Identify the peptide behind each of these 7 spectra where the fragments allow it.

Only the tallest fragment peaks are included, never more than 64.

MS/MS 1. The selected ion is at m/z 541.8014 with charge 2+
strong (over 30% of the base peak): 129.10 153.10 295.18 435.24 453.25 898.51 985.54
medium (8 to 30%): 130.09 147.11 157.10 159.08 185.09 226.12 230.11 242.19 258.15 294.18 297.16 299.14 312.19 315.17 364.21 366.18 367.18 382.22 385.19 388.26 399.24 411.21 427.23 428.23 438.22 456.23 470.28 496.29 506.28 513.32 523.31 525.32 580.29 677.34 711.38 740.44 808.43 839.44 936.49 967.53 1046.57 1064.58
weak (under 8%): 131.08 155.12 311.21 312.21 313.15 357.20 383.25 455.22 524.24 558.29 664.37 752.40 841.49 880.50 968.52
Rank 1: PSGTSKHLQK [0.99]
Molecular formula: C46H79N15O15 | Measured neutral mass: 1081.588 Da
Fragment ions:
129.10  y1-H2O
985.54  y9
898.51  y8
157.10  a2
936.49  b9
185.09  b2
967.53  y9-H2O
525.32  y4
147.11  y1
808.43  b8
258.15  y2-NH3
677.34  b7-H2O
740.44  y6
388.26  y3
130.09  y1-NH3
841.49  y7
880.50  y8-H2O
968.52  y9-NH3
558.29  b6

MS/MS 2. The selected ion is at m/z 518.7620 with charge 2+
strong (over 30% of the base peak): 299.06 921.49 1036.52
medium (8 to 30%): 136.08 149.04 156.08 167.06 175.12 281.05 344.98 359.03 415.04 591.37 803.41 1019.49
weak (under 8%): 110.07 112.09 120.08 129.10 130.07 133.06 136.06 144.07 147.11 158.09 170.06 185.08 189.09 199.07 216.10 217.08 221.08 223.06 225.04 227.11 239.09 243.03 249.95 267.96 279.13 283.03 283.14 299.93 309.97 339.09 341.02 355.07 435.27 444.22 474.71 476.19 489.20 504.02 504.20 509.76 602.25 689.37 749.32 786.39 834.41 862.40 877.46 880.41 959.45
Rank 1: DTNDRFLR [0.99]
Molecular formula: C43H69N15O15 | Measured neutral mass: 1035.509 Da
Fragment ions:
1036.52  p
921.49  y7
591.37  y4
175.12  y1
803.41  y6-NH3
189.09  a2
749.32  b6
834.41  a7
862.40  b7
120.08  Imm-F
509.76  p-H2O^2
689.37  y5-NH3
435.27  y3
217.08  b2
158.09  y1-NH3
602.25  b5
112.09  Imm-R-NH3
199.07  b2-H2O

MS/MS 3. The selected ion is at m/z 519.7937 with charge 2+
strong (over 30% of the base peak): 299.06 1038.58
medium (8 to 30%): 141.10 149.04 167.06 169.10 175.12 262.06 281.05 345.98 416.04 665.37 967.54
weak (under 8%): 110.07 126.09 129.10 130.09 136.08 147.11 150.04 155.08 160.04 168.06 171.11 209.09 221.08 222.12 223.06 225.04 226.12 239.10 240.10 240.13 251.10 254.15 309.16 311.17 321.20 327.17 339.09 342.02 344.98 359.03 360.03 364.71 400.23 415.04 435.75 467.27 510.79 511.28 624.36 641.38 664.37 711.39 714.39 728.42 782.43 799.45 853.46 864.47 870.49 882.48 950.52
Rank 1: APAASPNVRR [0.99]
Molecular formula: C43H75N17O13 | Measured neutral mass: 1037.573 Da
Fragment ions:
1038.58  p
967.54  y9
175.12  y1
169.10  b2
141.10  a2
950.52  y9-NH3
240.13  b3
510.79  p-H2O^2
870.49  y8
782.43  y7-NH3
711.39  y6-NH3
641.38  y5
853.46  y8-NH3
511.28  p-NH3^2
799.45  y7
435.75  y8^2
624.36  y5-NH3
728.42  y6
864.47  b9
364.71  y6^2
400.23  y7^2
311.17  b4
321.20  y5^2
222.12  b3-H2O
327.17  internal-PAAS

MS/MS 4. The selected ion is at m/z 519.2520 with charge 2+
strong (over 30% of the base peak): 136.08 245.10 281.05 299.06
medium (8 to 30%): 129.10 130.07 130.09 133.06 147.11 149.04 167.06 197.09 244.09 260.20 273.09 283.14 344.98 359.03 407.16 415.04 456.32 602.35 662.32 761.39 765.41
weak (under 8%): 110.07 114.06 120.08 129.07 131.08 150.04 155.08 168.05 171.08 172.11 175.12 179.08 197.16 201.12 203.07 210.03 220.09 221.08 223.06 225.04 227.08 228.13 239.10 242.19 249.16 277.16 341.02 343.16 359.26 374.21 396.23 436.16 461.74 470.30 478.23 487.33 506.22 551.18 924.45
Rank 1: [+26.0157]-DMYDQVLK [0.85]
Measured neutral mass: 1036.489 Da
Fragment ions:
245.10  a2
136.08  Imm-Y
765.41  y6
407.16  internal-YDQ
260.20  y2
602.35  y5
147.11  y1
273.09  b2
129.10  y1-H2O
130.09  y1-NH3
343.16  internal-DQV
506.22  internal-YDQV
359.26  y3
487.33  y4
551.18  b4
114.06  a1
242.19  y2-H2O
470.30  y4-NH3
436.16  b3

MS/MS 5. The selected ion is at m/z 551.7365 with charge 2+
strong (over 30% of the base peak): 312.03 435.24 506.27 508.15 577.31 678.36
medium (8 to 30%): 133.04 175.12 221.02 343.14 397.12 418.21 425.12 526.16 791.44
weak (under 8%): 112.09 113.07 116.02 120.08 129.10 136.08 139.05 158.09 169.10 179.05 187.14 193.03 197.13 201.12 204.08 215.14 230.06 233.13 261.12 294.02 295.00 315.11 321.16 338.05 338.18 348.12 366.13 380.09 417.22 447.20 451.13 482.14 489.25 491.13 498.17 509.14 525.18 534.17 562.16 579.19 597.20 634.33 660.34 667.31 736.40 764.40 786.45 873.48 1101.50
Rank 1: C[+57.0215]C[+47.9847]ITAAPYR [0.90]
Molecular formula: C44H71N13O16S2 | Measured neutral mass: 1101.458 Da
Fragment ions:
506.27  y4
678.36  y6
435.24  y3
577.31  y5
312.03  b2
508.15  b4-H2O
133.04  a1
175.12  y1
791.44  y7
418.21  y3-NH3
425.12  b3
397.12  a3
526.16  b4
498.17  a4
489.25  y4-NH3
338.18  y2
579.19  b5-H2O
187.14  internal-IT-CO
136.08  Imm-Y
215.14  internal-IT
660.34  y6-H2O
261.12  internal-PY
158.09  y1-NH3
321.16  y2-NH3
597.20  b5
197.13  internal-IT-H2O
417.22  y3-H2O
366.13  internal-C[+47.9847]IT
233.13  internal-PY-CO
169.10  internal-AP
348.12  internal-C[+47.9847]IT-H2O
112.09  Imm-R-NH3
294.02  b2-H2O

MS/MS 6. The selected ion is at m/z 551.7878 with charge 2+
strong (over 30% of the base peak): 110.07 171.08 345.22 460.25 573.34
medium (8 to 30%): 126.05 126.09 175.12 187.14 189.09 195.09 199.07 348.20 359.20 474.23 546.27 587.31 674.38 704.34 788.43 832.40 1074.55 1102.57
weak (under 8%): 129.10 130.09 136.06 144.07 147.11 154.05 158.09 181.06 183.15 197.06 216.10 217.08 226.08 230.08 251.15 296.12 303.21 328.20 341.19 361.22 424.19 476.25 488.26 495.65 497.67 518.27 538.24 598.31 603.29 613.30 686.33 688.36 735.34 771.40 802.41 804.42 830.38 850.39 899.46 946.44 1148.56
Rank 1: no confident match
Measured neutral mass: 1101.561 Da

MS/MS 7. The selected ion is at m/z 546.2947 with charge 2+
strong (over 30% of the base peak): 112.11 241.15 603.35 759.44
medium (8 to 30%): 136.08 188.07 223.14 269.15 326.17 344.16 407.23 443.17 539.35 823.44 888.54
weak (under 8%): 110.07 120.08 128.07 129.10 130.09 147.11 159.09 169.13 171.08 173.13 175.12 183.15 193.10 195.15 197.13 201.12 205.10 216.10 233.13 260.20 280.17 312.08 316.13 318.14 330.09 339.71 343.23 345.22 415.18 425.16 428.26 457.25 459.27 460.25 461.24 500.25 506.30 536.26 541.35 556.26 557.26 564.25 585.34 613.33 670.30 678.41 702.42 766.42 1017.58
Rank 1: [+26.0157]-EIGYPVM[+15.9949]IK [0.90]
Measured neutral mass: 1090.575 Da
Fragment ions:
241.15  a2
603.35  y5
759.44  y7-CH4SO
823.44  y7
539.35  y5-CH4SO
326.17  b3
269.15  b2
136.08  Imm-Y
344.16  internal-PVM[+15.9949]
407.23  y3
343.23  y3-CH4SO
128.07  a1
197.13  internal-PV
129.10  y1-H2O
169.13  internal-PV-CO
766.42  y6
457.25  internal-PVM[+15.9949]I
260.20  y2
147.11  y1
702.42  y6-CH4SO
318.14  internal-GYP
460.25  y8-NH3^2
130.09  y1-NH3
506.30  y4

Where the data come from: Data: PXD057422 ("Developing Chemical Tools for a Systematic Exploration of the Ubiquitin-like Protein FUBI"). Material from Homo sapiens was analysed. For digestion, trypsin was used. MS/MS acquired on Orbitrap Exploris 480. Charge deconvolution was applied to those fragments whose charge was readable.